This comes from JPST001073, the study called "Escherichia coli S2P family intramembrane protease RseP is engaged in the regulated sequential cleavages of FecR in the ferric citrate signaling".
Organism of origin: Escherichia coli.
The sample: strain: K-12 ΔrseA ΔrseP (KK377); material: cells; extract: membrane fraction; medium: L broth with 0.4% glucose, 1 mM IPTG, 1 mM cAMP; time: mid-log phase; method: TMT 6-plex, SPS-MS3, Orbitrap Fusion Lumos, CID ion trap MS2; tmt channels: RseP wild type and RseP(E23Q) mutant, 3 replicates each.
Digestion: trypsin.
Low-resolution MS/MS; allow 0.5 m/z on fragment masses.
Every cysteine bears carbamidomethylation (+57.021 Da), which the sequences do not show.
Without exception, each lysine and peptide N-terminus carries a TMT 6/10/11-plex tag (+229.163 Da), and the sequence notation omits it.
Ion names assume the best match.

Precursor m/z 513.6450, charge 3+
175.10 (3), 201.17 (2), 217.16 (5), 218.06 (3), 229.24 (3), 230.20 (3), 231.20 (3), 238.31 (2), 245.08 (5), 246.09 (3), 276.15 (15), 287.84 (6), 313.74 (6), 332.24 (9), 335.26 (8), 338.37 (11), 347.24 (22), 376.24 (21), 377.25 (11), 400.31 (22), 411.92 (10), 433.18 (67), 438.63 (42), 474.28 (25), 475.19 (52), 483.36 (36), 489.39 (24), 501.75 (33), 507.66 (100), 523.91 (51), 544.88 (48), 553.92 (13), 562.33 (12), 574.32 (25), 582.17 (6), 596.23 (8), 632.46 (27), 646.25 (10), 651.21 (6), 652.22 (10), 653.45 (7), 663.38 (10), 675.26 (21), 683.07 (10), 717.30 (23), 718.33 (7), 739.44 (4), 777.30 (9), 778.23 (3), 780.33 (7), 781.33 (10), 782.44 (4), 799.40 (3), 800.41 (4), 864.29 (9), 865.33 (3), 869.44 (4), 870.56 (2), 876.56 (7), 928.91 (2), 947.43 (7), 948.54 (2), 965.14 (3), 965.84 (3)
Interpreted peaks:
376.24 → y1
433.18 → y2
217.16 → y2++
562.33 → y3
663.38 → y4
332.24 → y4++
777.30 → b5
876.56 → b6
438.63 → b6++
489.39 → b7++
553.92 → b8++
646.25 → y4-NH3
544.88 → b8-H2O++
507.66 → p-H2O+++
778.23 → b5 iso1
Interpretation: ALYTVVTEGK
Estimated confidence: 95%
Theoretical neutral mass: 1537.9121 Da; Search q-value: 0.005; Protein match: dTDP-glucose 4,6-dehydratase 1 (rfbB, P37759); Protein positions: 242-251; Residues the ladder does not order: A1-V5